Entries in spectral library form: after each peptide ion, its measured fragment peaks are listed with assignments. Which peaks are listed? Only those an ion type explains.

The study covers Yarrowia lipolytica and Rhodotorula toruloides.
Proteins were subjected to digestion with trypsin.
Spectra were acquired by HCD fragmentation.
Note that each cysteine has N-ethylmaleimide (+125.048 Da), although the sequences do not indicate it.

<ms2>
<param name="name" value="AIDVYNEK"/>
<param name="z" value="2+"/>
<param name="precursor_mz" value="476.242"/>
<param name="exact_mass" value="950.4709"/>
<mz>129.101 136.075 147.112 157.133 185.128 187.107 215.102 229.118 244.092 258.144 276.154 278.112 300.154 373.171 377.181 378.167 390.198 407.158 440.725 492.209 536.233 553.262 652.329 749.350 750.328 767.356 880.441</mz>
<RelativeIntensity>2.38 3.92 2.84 75.88 16.46 3.78 1.09 2.42 2.38 1.93 3.36 3.24 9.36 4.46 1.01 1.42 8.97 2.01 1.41 2.25 2.33 16.82 14.66 2.28 2.14 100.00 2.16</RelativeIntensity>
<ann>"y1-H2O" "imm Y" "y1" "a2" "b2" "internal DV-CO" "internal DV" "internal ID" "internal NE" "y2-H2O" "y2" "internal YN" "b3" "y3-NH3" "internal VYN" "internal DVY" "y3" "internal YNE" "y7²⁺" "internal DVYN" "y4-NH3" "y4" "y5" "y6-H2O" "y6-NH3" "y6" "y7"</ann>
</ms2>
Reliability: confident, 99%